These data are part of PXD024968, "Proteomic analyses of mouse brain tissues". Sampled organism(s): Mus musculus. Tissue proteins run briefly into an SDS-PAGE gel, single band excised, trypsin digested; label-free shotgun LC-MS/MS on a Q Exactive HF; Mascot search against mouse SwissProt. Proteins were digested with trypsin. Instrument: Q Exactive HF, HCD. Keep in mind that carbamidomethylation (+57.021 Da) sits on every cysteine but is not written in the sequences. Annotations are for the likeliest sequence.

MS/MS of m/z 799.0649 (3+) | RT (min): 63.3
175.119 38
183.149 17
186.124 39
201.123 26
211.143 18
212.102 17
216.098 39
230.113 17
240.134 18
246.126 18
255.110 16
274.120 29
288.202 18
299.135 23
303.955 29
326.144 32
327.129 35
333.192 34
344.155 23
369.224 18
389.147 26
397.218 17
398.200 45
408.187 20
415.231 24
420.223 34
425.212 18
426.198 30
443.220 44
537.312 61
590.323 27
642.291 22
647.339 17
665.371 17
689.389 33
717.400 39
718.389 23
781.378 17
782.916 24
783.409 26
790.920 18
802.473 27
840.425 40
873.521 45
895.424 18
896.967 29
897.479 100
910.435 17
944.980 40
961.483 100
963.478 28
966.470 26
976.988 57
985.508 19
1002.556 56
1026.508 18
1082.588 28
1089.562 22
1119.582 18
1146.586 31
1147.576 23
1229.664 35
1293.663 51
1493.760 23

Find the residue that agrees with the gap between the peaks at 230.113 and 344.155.
Here the gap is 114.042, a match for asparagine (N) with its residue mass of 114.043.

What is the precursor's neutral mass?
2394.173 Da, obtained as 3 × (m/z − 1.00728).

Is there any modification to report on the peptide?
Yes, it bears oxidation on M16.

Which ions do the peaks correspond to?
212.10: b3-H2O
230.11: b3
326.14: b4-H2O
327.13: b4-NH3
333.19: y2
344.16: b4
389.15: CLD internal
415.23: a5
420.22: y3
425.21: b5-H2O
426.20: b5-NH3
443.22: b5
647.34: y11^2
717.40: y6
782.92: y14^2
840.43: y15^2
896.97: y16^2
897.48: y8-CH4SO
944.98: y17-CH4SO^2
961.48: y8
976.99: y17^2
1026.51: y18^2
1089.56: y9
1146.59: y10
1229.66: y11-CH4SO
1293.66: y11
1493.76: y13

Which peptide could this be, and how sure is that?
1. AGTNVCLDATVFGKPM(+15.99)PTVSWK, 0.99

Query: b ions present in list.
b3, b4 and b5.

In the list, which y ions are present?
y2, y3, y6, y8, y9, y10, y11, y13, y14, y15, y16, y17 and y18.

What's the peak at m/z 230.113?
The peak at m/z 230.113 comes from b3, that is, the first 3 residues (AGT), charge 1+.

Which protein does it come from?
Titin (Ttn, A2ASS6), residues 21098 to 21119.